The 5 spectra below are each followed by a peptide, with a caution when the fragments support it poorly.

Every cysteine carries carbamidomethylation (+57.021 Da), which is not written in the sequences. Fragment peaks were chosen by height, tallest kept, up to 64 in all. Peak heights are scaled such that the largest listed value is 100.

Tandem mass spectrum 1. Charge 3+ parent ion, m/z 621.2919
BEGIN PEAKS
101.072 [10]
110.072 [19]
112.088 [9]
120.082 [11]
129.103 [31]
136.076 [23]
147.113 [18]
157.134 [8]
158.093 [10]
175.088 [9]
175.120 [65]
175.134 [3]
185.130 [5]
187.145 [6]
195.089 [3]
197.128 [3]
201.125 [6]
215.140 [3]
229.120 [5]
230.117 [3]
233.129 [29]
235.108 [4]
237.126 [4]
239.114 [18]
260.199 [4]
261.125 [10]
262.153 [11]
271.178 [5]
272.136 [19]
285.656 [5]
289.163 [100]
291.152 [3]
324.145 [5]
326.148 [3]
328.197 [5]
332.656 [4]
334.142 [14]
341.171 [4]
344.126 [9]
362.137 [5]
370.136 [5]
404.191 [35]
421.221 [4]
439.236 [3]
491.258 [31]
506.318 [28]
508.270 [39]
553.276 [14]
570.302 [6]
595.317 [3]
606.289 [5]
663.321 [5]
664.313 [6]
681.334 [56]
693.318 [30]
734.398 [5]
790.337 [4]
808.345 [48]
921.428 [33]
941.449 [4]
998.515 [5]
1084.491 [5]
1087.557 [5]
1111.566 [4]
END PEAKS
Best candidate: THSLNQPYLDSDTQSR
Match confidence: 99%
Could also be: -
Identified fragments:
BEGIN PEAKS
101.072 [10] [Q immonium]
110.072 [19] [H immonium]
112.088 [9] [R-NH3 immonium]
120.082 [11] [?]
129.103 [31] [?]
136.076 [23] [Y immonium]
147.113 [18] [?]
157.134 [8] [?]
158.093 [10] [y1-NH3]
175.088 [9] [?]
175.120 [65] [y1]
175.134 [3] [?]
185.130 [5] [?]
187.145 [6] [?]
195.089 [3] [?]
197.128 [3] [?]
201.125 [6] [int(SL)]
215.140 [3] [?]
229.120 [5] [int(LD)]
230.117 [3] [?]
233.129 [29] [int(PY-CO)]
235.108 [4] [?]
237.126 [4] [y4-H2O^2]
239.114 [18] [b2]
260.199 [4] [?]
261.125 [10] [int(PY)]
262.153 [11] [y2]
271.178 [5] [?]
272.136 [19] [?]
285.656 [5] [?]
289.163 [100] [?]
291.152 [3] [?]
324.145 [5] [?]
326.148 [3] [b3]
328.197 [5] [?]
332.656 [4] [b6-NH3^2]
334.142 [14] [?]
341.171 [4] [b6^2]
344.126 [9] [?]
362.137 [5] [?]
370.136 [5] [?]
404.191 [35] [?]
421.221 [4] [b4-H2O]
439.236 [3] [b4]
491.258 [31] [y4]
506.318 [28] [?]
508.270 [39] [?]
553.276 [14] [b5]
570.302 [6] [?]
595.317 [3] [?]
606.289 [5] [y5]
663.321 [5] [b6-H2O]
664.313 [6] [b6-NH3]
681.334 [56] [b6]
693.318 [30] [y6]
734.398 [5] [?]
790.337 [4] [y7-H2O]
808.345 [48] [y7]
921.428 [33] [y8]
941.449 [4] [b8]
998.515 [5] [?]
1084.491 [5] [y9]
1087.557 [5] [?]
1111.566 [4] [?]
END PEAKS

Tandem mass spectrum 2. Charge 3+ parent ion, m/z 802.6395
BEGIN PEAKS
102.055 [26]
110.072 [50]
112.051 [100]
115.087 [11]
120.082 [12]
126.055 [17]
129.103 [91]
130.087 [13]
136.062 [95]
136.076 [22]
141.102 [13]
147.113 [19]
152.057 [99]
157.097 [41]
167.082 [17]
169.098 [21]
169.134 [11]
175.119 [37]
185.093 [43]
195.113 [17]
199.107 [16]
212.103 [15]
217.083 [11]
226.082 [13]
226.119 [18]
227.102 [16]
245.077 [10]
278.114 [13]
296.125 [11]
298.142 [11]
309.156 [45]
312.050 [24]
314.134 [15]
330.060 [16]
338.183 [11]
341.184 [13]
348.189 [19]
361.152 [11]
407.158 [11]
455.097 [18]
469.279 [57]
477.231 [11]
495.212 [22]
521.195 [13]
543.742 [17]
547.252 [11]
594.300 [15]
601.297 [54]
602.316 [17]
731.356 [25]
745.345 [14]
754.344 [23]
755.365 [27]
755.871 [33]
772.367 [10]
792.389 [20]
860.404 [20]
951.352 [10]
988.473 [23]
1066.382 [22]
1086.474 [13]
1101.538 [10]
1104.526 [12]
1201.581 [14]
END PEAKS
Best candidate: KGEYS[Phospho]PQFDAHDDDDEEGGSK
Match confidence: 90%
Could also be: -
Identified fragments:
BEGIN PEAKS
102.055 [26] [E immonium]
110.072 [50] [H immonium]
112.051 [100] [?]
115.087 [11] [?]
120.082 [12] [F immonium]
126.055 [17] [?]
129.103 [91] [y1-H2O]
130.087 [13] [y1-NH3]
136.062 [95] [?]
136.076 [22] [Y immonium]
141.102 [13] [?]
147.113 [19] [y1]
152.057 [99] [?]
157.097 [41] [?]
167.082 [17] [?]
169.098 [21] [b2-NH3]
169.134 [11] [?]
175.119 [37] [?]
185.093 [43] [?]
195.113 [17] [?]
199.107 [16] [?]
212.103 [15] [?]
217.083 [11] [?]
226.082 [13] [?]
226.119 [18] [?]
227.102 [16] [?]
245.077 [10] [?]
278.114 [13] [?]
296.125 [11] [?]
298.142 [11] [b3-NH3]
309.156 [45] [?]
312.050 [24] [?]
314.134 [15] [?]
330.060 [16] [?]
338.183 [11] [?]
341.184 [13] [?]
348.189 [19] [y4]
361.152 [11] [y7^2]
407.158 [11] [?]
455.097 [18] [?]
469.279 [57] [?]
477.231 [11] [y5]
495.212 [22] [?]
521.195 [13] [?]
543.742 [17] [?]
547.252 [11] [b5-H3PO4]
594.300 [15] [?]
601.297 [54] [?]
602.316 [17] [?]
731.356 [25] [?]
745.345 [14] [?]
754.344 [23] [?]
755.365 [27] [?]
755.871 [33] [?]
772.367 [10] [b7-H3PO4]
792.389 [20] [?]
860.404 [20] [?]
951.352 [10] [y9]
988.473 [23] [?]
1066.382 [22] [y10]
1086.474 [13] [?]
1101.538 [10] [?]
1104.526 [12] [?]
1201.581 [14] [?]
END PEAKS

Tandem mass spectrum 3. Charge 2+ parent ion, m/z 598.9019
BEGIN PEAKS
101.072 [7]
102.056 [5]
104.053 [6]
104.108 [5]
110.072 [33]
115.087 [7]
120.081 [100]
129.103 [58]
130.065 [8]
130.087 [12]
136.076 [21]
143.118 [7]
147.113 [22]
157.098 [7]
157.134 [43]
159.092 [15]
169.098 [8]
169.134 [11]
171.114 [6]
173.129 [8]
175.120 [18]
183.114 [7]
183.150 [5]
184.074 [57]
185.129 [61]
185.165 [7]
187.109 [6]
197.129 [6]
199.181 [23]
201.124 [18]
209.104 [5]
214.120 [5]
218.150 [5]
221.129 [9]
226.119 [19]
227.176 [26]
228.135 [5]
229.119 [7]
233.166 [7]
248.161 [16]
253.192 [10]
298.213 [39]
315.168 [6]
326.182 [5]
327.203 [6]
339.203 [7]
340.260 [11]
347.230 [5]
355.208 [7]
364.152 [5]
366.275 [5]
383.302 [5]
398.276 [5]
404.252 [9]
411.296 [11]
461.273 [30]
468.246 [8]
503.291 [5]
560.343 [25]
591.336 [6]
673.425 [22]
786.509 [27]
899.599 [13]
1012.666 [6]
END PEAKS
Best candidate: ALLLLLVGGVTK
Match confidence: 99%
Could also be: -
Identified fragments:
BEGIN PEAKS
101.072 [7] [?]
102.056 [5] [?]
104.053 [6] [?]
104.108 [5] [?]
110.072 [33] [?]
115.087 [7] [?]
120.081 [100] [?]
129.103 [58] [y1-H2O]
130.065 [8] [?]
130.087 [12] [y1-NH3]
136.076 [21] [?]
143.118 [7] [?]
147.113 [22] [y1]
157.098 [7] [?]
157.134 [43] [a2]
159.092 [15] [?]
169.098 [8] [?]
169.134 [11] [?]
171.114 [6] [?]
173.129 [8] [?]
175.120 [18] [?]
183.114 [7] [?]
183.150 [5] [?]
184.074 [57] [?]
185.129 [61] [b2]
185.165 [7] [?]
187.109 [6] [?]
197.129 [6] [?]
199.181 [23] [?]
201.124 [18] [?]
209.104 [5] [?]
214.120 [5] [int(VGG)]
218.150 [5] [?]
221.129 [9] [?]
226.119 [19] [?]
227.176 [26] [?]
228.135 [5] [?]
229.119 [7] [?]
233.166 [7] [?]
248.161 [16] [y2]
253.192 [10] [?]
298.213 [39] [b3]
315.168 [6] [int(GGVT)]
326.182 [5] [?]
327.203 [6] [int(LVGG)]
339.203 [7] [?]
340.260 [11] [int(LLL)]
347.230 [5] [y3]
355.208 [7] [?]
364.152 [5] [?]
366.275 [5] [?]
383.302 [5] [a4]
398.276 [5] [?]
404.252 [9] [y4]
411.296 [11] [b4]
461.273 [30] [y5]
468.246 [8] [?]
503.291 [5] [?]
560.343 [25] [y6]
591.336 [6] [?]
673.425 [22] [y7]
786.509 [27] [y8]
899.599 [13] [y9]
1012.666 [6] [?]
END PEAKS

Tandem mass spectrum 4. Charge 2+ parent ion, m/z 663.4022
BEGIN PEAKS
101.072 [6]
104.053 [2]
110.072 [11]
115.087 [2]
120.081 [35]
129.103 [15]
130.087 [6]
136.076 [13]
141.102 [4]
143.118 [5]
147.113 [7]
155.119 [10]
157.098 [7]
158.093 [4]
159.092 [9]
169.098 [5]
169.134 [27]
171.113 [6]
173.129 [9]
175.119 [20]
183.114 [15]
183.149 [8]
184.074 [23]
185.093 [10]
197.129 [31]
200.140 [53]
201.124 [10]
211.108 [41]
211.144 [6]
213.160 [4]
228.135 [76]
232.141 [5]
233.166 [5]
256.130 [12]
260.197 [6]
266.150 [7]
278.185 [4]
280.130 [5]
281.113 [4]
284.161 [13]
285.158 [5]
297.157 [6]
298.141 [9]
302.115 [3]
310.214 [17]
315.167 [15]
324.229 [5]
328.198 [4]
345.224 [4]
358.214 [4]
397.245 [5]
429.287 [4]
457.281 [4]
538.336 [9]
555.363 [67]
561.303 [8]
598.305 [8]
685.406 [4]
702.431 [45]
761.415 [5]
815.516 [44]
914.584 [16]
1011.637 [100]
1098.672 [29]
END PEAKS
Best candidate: NLSPVLFPILGR
Match confidence: 99%
Could also be: -
Identified fragments:
BEGIN PEAKS
101.072 [6] [?]
104.053 [2] [?]
110.072 [11] [?]
115.087 [2] [?]
120.081 [35] [F immonium]
129.103 [15] [?]
130.087 [6] [?]
136.076 [13] [?]
141.102 [4] [?]
143.118 [5] [int(LG-CO)]
147.113 [7] [?]
155.119 [10] [?]
157.098 [7] [int(SP-CO)]
158.093 [4] [y1-NH3]
159.092 [9] [?]
169.098 [5] [?]
169.134 [27] [int(PV-CO)]
171.113 [6] [int(LG)]
173.129 [9] [int(LS-CO)]
175.119 [20] [y1]
183.114 [15] [int(LS-H2O)]
183.149 [8] [int(PI-CO)]
184.074 [23] [?]
185.093 [10] [int(SP)]
197.129 [31] [int(PV)]
200.140 [53] [a2]
201.124 [10] [int(LS)]
211.108 [41] [b2-NH3]
211.144 [6] [int(PI)]
213.160 [4] [int(VL)]
228.135 [76] [b2]
232.141 [5] [y2]
233.166 [5] [?]
256.130 [12] [?]
260.197 [6] [?]
266.150 [7] [int(SPV-H2O)]
278.185 [4] [?]
280.130 [5] [?]
281.113 [4] [?]
284.161 [13] [int(SPV)]
285.158 [5] [?]
297.157 [6] [b3-H2O]
298.141 [9] [b3-NH3]
302.115 [3] [?]
310.214 [17] [int(PVL)]
315.167 [15] [b3]
324.229 [5] [int(PIL)]
328.198 [4] [y3-NH3]
345.224 [4] [y3]
358.214 [4] [int(LFP)]
397.245 [5] [int(LSPV)]
429.287 [4] [?]
457.281 [4] [int(PVLF)]
538.336 [9] [y5-NH3]
555.363 [67] [y5]
561.303 [8] [?]
598.305 [8] [?]
685.406 [4] [y6-NH3]
702.431 [45] [y6]
761.415 [5] [?]
815.516 [44] [y7]
914.584 [16] [y8]
1011.637 [100] [y9]
1098.672 [29] [y10]
END PEAKS

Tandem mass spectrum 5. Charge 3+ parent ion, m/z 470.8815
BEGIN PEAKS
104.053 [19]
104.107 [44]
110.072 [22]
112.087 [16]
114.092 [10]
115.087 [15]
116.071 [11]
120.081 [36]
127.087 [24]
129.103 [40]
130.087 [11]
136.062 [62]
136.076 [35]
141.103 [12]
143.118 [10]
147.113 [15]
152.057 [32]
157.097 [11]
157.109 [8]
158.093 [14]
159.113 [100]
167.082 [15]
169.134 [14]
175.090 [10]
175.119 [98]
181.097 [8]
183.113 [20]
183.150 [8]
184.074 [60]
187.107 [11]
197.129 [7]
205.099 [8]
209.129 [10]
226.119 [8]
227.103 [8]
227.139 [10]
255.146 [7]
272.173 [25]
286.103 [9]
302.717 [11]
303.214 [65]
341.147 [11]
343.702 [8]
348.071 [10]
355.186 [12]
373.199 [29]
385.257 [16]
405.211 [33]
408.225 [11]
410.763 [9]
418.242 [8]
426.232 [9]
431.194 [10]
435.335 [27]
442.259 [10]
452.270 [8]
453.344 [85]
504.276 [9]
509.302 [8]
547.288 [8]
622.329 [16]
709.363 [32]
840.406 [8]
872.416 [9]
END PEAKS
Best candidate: KTTFY[Phospho]DAVTER
Match confidence: 80%
Could also be: -
Identified fragments:
BEGIN PEAKS
104.053 [19] [?]
104.107 [44] [?]
110.072 [22] [?]
112.087 [16] [R-NH3 immonium]
114.092 [10] [?]
115.087 [15] [?]
116.071 [11] [?]
120.081 [36] [F immonium]
127.087 [24] [?]
129.103 [40] [?]
130.087 [11] [?]
136.062 [62] [?]
136.076 [35] [Y immonium]
141.103 [12] [?]
143.118 [10] [?]
147.113 [15] [?]
152.057 [32] [?]
157.097 [11] [b3-H2O^2]
157.109 [8] [y1-H2O]
158.093 [14] [y1-NH3]
159.113 [100] [?]
167.082 [15] [?]
169.134 [14] [?]
175.090 [10] [?]
175.119 [98] [y1]
181.097 [8] [?]
183.113 [20] [?]
183.150 [8] [?]
184.074 [60] [?]
187.107 [11] [?]
197.129 [7] [?]
205.099 [8] [?]
209.129 [10] [?]
226.119 [8] [?]
227.103 [8] [?]
227.139 [10] [?]
255.146 [7] [?]
272.173 [25] [?]
286.103 [9] [?]
302.717 [11] [?]
303.214 [65] [?]
341.147 [11] [?]
343.702 [8] [?]
348.071 [10] [?]
355.186 [12] [?]
373.199 [29] [?]
385.257 [16] [?]
405.211 [33] [y3]
408.225 [11] [?]
410.763 [9] [?]
418.242 [8] [?]
426.232 [9] [?]
431.194 [10] [?]
435.335 [27] [?]
442.259 [10] [?]
452.270 [8] [?]
453.344 [85] [?]
504.276 [9] [y4]
509.302 [8] [?]
547.288 [8] [?]
622.329 [16] [?]
709.363 [32] [?]
840.406 [8] [?]
872.416 [9] [?]
END PEAKS

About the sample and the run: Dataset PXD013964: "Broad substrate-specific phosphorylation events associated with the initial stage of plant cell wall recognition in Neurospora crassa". The sample analysed here came from Neurospora crassa. Proteolysis was carried out with trypsin. Instrument | Q Exactive.